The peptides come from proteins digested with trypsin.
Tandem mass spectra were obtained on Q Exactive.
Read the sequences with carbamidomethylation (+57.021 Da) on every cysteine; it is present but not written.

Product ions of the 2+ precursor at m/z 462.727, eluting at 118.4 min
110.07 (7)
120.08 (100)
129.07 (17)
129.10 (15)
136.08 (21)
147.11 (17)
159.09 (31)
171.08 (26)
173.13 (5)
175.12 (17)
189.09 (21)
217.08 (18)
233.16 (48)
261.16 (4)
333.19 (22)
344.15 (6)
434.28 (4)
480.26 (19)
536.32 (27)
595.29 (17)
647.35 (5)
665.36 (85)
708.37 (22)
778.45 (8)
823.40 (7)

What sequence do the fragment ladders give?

Precursor m/z = 462.727, charge = 2+, neutral mass = 923.439 Da.

y series, read from the C-terminus, beginning at water plus a proton (19.018):
y1 147.11: +128.09 = K
y2 333.19: +186.08 = W
y3 480.26: +147.07 = F
y4 595.29: +115.03 = D
y5 708.37: +113.08 = L/I
y6 823.40: +115.03 = D
Delta mass, final y ion to intact peptide (MH+): 101.05 = T

The peptide comes out as TDLDFWK, calculated mass 923.439 Da. The mass differences alone cannot distinguish L from I.

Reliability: near certain, 99%
Assignments: imm(F) 120.08; y1-H2O 129.10; y1 147.11; imm(W) 159.09; a2 189.09; b2 217.08; y2 333.19; DLD internal 344.15; y3 480.26; y4 595.29; y5 708.37; y6 823.40